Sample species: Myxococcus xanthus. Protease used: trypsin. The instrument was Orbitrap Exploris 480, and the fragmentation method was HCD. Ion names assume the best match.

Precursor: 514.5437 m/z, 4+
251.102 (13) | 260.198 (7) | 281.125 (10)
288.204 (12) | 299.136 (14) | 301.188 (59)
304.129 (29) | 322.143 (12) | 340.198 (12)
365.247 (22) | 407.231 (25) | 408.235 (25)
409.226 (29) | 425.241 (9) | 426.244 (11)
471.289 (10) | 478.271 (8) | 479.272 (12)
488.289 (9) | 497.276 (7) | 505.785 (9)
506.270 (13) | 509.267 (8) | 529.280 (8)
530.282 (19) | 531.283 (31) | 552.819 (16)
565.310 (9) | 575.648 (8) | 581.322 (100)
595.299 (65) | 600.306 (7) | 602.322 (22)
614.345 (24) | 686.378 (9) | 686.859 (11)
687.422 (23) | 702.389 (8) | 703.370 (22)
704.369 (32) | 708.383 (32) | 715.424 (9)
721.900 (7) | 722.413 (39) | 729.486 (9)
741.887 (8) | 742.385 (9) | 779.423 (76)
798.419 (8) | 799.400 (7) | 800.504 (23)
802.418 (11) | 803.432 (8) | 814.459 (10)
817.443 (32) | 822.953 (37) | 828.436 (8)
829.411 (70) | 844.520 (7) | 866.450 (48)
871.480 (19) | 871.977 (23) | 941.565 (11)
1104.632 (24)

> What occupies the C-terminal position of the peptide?
The residue is lysine (K).

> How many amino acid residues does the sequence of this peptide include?
It has 18 residues.

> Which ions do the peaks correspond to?
y2+ at 260.198 | internal PSN-H2O at 281.125 | internal PSN at 299.136 | internal PNK at 340.198 | y6++ at 365.247 | y9++ at 552.819 | y15+++ at 581.322 | y16+++ at 614.345 | y12++ at 722.413 | y6+ at 729.486 | y14++ at 822.953 | y7+ at 844.520 | y15++ at 871.480 | y15++ isotope at 871.977 | y9+ at 1104.632

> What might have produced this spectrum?
TIVPSNPNKPYDIKEVIK (confidence 0.99)
Further peaks fit a co-eluting peptide: YSALWYAR/2 at m/z 515.26, with b2+ at 251.102 | b3+ at 322.143 | y4+ at 595.299 | y5+ at 708.383 | y6+ at 779.423 | y7+ at 866.450